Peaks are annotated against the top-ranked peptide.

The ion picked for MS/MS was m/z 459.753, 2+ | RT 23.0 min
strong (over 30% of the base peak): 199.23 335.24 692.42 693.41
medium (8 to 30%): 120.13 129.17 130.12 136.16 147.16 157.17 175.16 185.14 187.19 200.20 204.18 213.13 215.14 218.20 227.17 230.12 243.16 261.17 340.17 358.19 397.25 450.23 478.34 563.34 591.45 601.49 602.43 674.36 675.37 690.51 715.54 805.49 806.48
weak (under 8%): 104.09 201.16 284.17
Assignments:
ion	m/z
imm. M	104.09
y1-H2O	129.17
y1	147.16
y2-NH3	187.19
a2	199.23
y2	204.18
b2	227.17
y3	335.24
y4	450.23
y5	563.34
y6-H2O	674.36
y6	692.42
y6 M+1	693.41
b6	715.54
y7	805.49
y7 M+1	806.48
Best candidate: LIELDMGK [secure, 99%]
Theoretical neutral mass: 917.4892 Da | Share of listed intensity explained: 61% | From protein: Phosphoglycerate mutase (Nmar_0181, A9A1V6) | Taxon: Nitrosopumilus maritimus

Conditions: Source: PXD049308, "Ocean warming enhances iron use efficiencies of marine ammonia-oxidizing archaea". The sample comes from Nitrosopumilus maritimus SCM1. Conditions of this sample: strain: SCM1; material: whole cells; medium: trace metal clean medium with 1 mM ammonia. Enzyme: trypsin. Spectra from Orbitrap Fusion. Expect fragment mass errors of up to 0.5 m/z.